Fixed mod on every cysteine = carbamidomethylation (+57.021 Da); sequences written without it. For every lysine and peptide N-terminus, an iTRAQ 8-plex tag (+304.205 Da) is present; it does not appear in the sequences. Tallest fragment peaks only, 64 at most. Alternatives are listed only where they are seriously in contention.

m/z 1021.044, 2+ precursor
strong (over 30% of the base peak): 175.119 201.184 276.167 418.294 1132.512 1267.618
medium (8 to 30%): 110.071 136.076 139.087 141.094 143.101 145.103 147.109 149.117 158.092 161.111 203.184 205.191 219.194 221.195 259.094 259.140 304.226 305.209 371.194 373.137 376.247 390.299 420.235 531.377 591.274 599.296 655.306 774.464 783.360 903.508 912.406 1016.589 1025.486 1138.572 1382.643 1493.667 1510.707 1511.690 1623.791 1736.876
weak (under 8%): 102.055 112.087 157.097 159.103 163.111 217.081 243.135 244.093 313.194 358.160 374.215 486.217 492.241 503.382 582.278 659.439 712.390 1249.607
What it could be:
1) LLQDELLEQYSETR: high
Mods: only the fixed ones
Chemical formula: C82[13C]7H145N22[15N]O31
Explained intensity: 59%
Cleavages seen: 12 of 13
Observed mass: 2040.073 Da
Residues the ladder does not order: S11-E12
Assigned peaks: 102.055 imm E, 112.087 imm R-NH3, 136.076 imm Y, 158.092 y1-NH3+, 175.119 y1+, 217.081 int(SE), 243.135 int(EL), 244.093 int(QD), 259.140 y2-NH3+, 276.167 y2+, 358.160 int(DEL), 371.194 int(LEQ), 373.137 int(QDE), 390.299 a1+, 418.294 b1+, 486.217 int(LQDE), 492.241 y4+, 503.382 a2+, 531.377 b2+, 655.306 y5+, 659.439 b3+, 774.464 b4+, 783.360 y6+, 903.508 b5+, 912.406 y7+, 1016.589 b6+, 1025.486 y8+, 1138.572 y9+, 1249.607 y10-H2O+, 1267.618 y10+, 1382.643 y11+, 1493.667 y12-NH3+, 1510.707 y12+, 1623.791 y13+

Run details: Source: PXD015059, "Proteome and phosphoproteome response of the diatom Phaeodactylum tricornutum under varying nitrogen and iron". organism=Phaeodactylum tricornutum. Sample details: material: cells. The proteins underwent trypsin digestion. Run on LTQ Orbitrap Velos.